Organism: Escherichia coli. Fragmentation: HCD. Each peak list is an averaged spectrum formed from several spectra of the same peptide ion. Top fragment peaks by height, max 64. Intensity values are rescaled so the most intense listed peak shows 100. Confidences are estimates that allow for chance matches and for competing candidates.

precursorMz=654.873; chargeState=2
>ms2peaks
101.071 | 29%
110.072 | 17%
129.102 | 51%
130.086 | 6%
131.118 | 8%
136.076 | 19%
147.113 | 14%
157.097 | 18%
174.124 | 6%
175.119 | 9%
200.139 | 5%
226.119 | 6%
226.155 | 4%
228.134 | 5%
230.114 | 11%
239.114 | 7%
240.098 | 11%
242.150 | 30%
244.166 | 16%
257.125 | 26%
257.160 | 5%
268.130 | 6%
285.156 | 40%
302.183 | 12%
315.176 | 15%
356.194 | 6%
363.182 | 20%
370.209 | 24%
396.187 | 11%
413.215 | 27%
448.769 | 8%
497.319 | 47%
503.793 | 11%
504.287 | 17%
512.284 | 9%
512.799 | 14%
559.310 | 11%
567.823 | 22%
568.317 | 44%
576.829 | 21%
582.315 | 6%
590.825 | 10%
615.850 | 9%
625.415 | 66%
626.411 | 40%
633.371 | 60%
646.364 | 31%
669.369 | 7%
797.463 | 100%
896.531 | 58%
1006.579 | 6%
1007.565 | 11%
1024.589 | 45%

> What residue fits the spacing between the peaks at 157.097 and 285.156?
The residue matching the gap of 128.059 is glutamine (Q), residue mass 128.059.

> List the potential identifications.
* (carb)-LQQVGDKPRPK: almost certain

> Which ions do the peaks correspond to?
{"immonium Q": 101.071, "a1": 129.102, "y1-17": 130.086, "y1": 147.113, "b1": 157.097, "QV-28 internal": 200.139, "y2-18": 226.155, "QV internal": 228.134, "y2": 244.166, "QQ internal": 257.125, "a2": 257.160, "b2-17": 268.130, "b2": 285.156, "QQV internal": 356.194, "b3-17": 396.187, "b3": 413.215, "y8^2": 448.769, "y4": 497.319, "y9-18^2": 503.793, "y9-17^2": 504.287, "b4": 512.284, "y9^2": 512.799, "y10-18^2": 567.823, "y10-17^2": 568.317, "y10^2": 576.829, "y5": 625.415, "y5 M+1": 626.411, "precursor-17^2": 646.364, "y7": 797.463, "y8": 896.531, "y9-18": 1006.579, "y9-17": 1007.565, "y9": 1024.589}